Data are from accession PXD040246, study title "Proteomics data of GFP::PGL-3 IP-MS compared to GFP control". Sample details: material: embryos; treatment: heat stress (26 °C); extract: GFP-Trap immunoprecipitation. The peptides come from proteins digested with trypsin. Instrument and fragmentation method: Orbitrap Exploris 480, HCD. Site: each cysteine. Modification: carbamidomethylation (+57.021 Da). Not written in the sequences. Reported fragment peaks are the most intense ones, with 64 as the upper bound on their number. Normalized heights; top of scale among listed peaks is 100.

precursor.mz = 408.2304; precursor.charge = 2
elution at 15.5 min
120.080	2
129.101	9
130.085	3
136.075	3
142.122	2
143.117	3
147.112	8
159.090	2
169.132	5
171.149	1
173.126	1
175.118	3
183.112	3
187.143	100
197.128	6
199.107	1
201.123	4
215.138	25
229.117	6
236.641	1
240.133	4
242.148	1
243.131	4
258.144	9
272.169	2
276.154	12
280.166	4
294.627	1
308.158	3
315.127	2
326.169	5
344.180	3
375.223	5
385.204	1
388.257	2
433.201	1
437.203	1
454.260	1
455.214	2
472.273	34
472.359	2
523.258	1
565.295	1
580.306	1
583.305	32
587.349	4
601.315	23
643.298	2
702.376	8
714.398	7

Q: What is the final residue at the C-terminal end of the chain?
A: K = lysine.

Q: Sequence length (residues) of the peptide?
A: Peptide length = 7 residues.

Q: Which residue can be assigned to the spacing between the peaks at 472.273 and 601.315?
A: A residue mass of 129.043, that of glutamate (E), matches the observed gap of 129.042.

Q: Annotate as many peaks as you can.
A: 147.112 = y1 +K, 276.154 = y2 +E, 375.223 = y3 +V, 472.273 = y4 +P, 236.641 = y4^2, 601.315 = y5 +E, 714.398 = y6 +L, 215.138 = b2 +TL, 344.180 = b3 +E, 129.101 = y1-H2O, 130.085 = y1-NH3, 258.144 = y2-H2O, 454.260 = y4-H2O, 583.305 = y5-H2O, 197.128 = b2-H2O, 326.169 = b3-H2O, 187.143 = a2, 201.123 = VE-CO internal, 229.117 = VE internal, 243.131 = LE internal, 455.214 = EPVE internal

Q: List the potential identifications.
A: TLEPVEK
Confidence: 99%
Could also be: none found

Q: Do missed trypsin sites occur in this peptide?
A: Missed cleavages: none.